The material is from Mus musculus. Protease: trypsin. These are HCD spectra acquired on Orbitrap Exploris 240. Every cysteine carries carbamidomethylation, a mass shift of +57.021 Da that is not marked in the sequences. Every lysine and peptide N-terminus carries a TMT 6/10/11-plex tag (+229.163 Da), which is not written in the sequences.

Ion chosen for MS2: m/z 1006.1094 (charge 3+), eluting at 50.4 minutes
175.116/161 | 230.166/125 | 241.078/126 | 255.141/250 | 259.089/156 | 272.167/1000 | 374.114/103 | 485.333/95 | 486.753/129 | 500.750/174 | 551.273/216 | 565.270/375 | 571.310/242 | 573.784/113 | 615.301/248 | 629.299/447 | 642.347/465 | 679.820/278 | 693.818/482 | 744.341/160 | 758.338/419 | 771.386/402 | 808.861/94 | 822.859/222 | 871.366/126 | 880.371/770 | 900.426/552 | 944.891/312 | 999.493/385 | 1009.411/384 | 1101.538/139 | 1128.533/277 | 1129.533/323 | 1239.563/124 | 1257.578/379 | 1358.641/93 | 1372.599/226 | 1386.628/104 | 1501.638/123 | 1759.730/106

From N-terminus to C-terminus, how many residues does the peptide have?
Residues: 23.

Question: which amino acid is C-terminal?
R, that is, arginine.

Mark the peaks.
y1 = 175.116 | tag ion = 230.166 | int(EE-H2O) = 241.078 | y2-NH3 = 255.141 | int(EE) = 259.089 | y2 = 272.167 | int(EED) = 374.114 | b2 = 485.333 | b6(2+) = 500.750 | b7(2+) = 565.270 | y5 = 571.310 | b8(2+) = 629.299 | y6 = 642.347 | b9(2+) = 693.818 | b10(2+) = 758.338 | y7 = 771.386 | b11(2+) = 822.859 | b12-H2O(2+) = 871.366 | b12(2+) = 880.371 | y8 = 900.426 | b13(2+) = 944.891 | y9 = 999.493 | b14(2+) = 1009.411 | a7 = 1101.538 | y10 = 1128.533 | b7 = 1129.533 | y11-H2O = 1239.563 | y11 = 1257.578 | a9 = 1358.641 | y12 = 1372.599 | b9 = 1386.628 | y13 = 1501.638 | b12 = 1759.730

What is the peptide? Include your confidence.
VRPECEEQEEEDEEVEEAGLEPR
ID confidence: 99%

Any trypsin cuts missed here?
No site was missed.

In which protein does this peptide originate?
NAC-alpha domain-containing protein 1 (Nacad, Q5SWP3), residues 1446 to 1468.

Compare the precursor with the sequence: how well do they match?
The error is -12.9 ppm, given a calculated m/z of 1006.1224.

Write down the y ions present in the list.
y1, y2, y5, y6, y7, y8, y9, y10, y11, y12 and y13.